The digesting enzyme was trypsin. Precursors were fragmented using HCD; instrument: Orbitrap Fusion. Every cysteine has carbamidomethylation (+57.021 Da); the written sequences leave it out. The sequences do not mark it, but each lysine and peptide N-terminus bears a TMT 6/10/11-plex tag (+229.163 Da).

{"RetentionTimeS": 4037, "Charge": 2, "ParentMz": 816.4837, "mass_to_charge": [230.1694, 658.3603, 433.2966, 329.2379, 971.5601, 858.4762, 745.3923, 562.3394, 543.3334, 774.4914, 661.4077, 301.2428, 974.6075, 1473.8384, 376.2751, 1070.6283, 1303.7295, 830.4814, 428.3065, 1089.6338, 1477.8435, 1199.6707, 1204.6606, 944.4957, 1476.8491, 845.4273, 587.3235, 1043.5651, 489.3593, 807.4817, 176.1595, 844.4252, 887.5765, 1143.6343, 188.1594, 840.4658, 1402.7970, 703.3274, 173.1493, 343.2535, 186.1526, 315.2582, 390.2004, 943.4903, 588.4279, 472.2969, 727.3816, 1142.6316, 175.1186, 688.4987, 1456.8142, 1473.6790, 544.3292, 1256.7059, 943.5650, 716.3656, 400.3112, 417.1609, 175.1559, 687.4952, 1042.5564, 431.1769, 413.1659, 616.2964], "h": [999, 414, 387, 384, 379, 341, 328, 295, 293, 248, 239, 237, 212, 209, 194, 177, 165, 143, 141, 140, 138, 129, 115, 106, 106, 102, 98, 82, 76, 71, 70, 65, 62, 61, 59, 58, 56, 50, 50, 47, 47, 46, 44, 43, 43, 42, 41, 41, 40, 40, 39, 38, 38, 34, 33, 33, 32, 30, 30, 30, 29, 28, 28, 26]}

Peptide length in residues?
11 residues in total.

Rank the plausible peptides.
1) VVDDSILVEGK | very high, 99%

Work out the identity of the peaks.
230.1694 is whole tag | 301.2428 is a1 | 329.2379 is b1 | 376.2751 is y1 | 400.3112 is a2 | 417.1609 is int. VDDS | 428.3065 is b2 | 431.1769 is int. DDSI | 433.2966 is y2 | 543.3334 is b3 | 544.3292 is y3-H2O | 562.3394 is y3 | 658.3603 is b4 | 661.4077 is y4 | 727.3816 is b5-H2O | 745.3923 is b5 | 774.4914 is y5 | 807.4817 is parent-H2O++ | 830.4814 is a6 | 840.4658 is b6-H2O | 858.4762 is b6 | 887.5765 is y6 | 943.5650 is a7 | 971.5601 is b7 | 974.6075 is y7 | 1070.6283 is b8 | 1089.6338 is y8 | 1199.6707 is b9 | 1204.6606 is y9 | 1303.7295 is y10

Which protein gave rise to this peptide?
Heat shock protein 26 (Hsp26, P02517), residues 107 to 117.

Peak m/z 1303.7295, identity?
Assignment for m/z 1303.7295: y10, i.e. the last 10 residues (VDDSILVEGK), charge 1+.